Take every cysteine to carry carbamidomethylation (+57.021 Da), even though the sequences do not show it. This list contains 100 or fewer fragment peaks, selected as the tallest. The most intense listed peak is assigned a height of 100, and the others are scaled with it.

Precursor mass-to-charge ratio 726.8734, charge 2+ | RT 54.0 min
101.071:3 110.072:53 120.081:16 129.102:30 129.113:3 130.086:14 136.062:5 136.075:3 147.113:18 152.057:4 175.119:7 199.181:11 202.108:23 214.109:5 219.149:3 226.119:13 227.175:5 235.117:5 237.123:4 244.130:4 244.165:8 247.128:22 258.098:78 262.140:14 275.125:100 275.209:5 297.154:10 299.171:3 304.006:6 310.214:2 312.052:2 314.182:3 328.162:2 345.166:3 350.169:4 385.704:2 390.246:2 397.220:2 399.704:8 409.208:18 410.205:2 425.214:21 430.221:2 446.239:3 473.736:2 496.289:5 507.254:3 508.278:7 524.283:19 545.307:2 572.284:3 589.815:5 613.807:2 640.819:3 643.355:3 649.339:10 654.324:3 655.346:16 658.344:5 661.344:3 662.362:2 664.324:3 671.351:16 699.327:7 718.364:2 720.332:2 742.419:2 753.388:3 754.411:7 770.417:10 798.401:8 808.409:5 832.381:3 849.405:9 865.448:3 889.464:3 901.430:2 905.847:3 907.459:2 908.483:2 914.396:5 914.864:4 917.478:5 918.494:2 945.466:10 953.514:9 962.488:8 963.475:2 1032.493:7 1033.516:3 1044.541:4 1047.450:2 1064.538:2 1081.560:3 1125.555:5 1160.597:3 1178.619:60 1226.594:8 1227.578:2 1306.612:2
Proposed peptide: HHPQAQVFVFDK
Match confidence: 0.99
Modified residues: none; Molecular formula: C68H97N19O17; Calculated mass: 1451.7310 Da; Mass error: +0.9 ppm; Bonds covered: 10 of 11; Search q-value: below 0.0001; Source protein: ADP-L-glycero-D-manno-heptose-6-epimerase (rfaD, A0AAI8MLG1); Residues: 33-44; Protein's organism: Helicobacter cinaedi; Stretches of unproven order: A5-Q6
Assigned peaks: 101.071: Imm-Q, 110.072: Imm-H, 120.081: Imm-F, 129.102: y1-H2O, 130.086: y1-NH3, 147.113: y1, 226.119: PQ internal, 235.117: HP internal, 244.130: y2-H2O, 247.128: a2, 262.140: y2, 275.125: b2, 297.154: PQA internal, 299.171: AQV internal, 328.162: QAQ internal, 350.169: b6++, 399.704: b7++, 409.208: y3, 425.214: PQAQ internal, 446.239: AQVF internal, 508.278: y4, 524.283: PQAQV internal, 589.815: y10++, 649.339: y11-H2O++, 655.346: y5, 658.344: y11++, 671.351: PQAQVF internal, 699.327: b6, 718.364: parent-NH3++, 754.411: y6, 798.401: b7, 865.448: y7-NH3, 917.478: a8, 945.466: b8, 953.514: y8, 1044.541: b9, 1064.538: y9-NH3, 1081.560: y9, 1160.597: y10-H2O, 1178.619: y10

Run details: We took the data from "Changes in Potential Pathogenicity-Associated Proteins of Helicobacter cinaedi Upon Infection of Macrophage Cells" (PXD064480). Species sampled: Helicobacter cinaedi CCUG 18818 = ATCC BAA-847. Digest: trypsin. Measured on Q Exactive HF.